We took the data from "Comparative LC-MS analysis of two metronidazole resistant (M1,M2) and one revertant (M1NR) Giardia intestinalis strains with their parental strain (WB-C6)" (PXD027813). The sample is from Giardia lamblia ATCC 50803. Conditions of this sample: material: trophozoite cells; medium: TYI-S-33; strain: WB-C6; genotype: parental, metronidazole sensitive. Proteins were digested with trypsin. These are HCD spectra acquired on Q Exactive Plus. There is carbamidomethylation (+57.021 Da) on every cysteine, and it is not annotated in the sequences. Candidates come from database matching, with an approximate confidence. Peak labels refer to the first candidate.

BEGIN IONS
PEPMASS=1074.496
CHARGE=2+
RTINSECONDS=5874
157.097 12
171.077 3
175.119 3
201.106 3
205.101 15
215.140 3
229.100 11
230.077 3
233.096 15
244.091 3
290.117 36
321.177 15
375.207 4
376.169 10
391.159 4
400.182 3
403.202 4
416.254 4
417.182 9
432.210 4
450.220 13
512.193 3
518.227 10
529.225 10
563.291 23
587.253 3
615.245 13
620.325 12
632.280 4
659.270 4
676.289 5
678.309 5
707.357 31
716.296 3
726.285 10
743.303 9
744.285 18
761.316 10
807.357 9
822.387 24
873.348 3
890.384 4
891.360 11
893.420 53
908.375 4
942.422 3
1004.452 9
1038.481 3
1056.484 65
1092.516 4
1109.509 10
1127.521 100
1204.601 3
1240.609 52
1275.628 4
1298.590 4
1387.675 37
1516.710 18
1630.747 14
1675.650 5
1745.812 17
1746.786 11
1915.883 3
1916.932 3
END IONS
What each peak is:
m/z 205.101: a2
m/z 230.077: DN internal
m/z 233.096: b2
m/z 244.091: NE internal
m/z 290.117: b3
m/z 321.177: y3
m/z 375.207: a4
m/z 391.159: NEF internal
m/z 400.182: GLDN internal
m/z 403.202: b4
m/z 417.182: MGLD internal
m/z 432.210: y4-H2O
m/z 450.220: y4
m/z 518.227: b5
m/z 615.245: b6-NH3
m/z 620.325: y6
m/z 632.280: b6
m/z 707.357: y7
m/z 743.303: b7-H2O
m/z 744.285: b7-NH3
m/z 761.316: b7
m/z 822.387: y8
m/z 890.384: b8-H2O
m/z 891.360: b8-NH3
m/z 893.420: y9
m/z 908.375: b8
m/z 1004.452: b9-NH3
m/z 1038.481: y10-H2O
m/z 1056.484: y10
m/z 1092.516: b10
m/z 1109.509: y11-H2O
m/z 1127.521: y11
m/z 1240.609: y12
m/z 1387.675: y13
m/z 1516.710: y14
m/z 1630.747: y15
m/z 1745.812: y16
m/z 1915.883: y18
Plausible peptides:
- TMGLDNEFIAYADSGLESSK (99%)
Intensity explained: 81%; Bond coverage: 15 of 19; Organism: Giardia intestinalis; Neutral mass: 2146.977 Da; Residues whose order the peaks leave open: T1-M2, G15-L16, S18-K20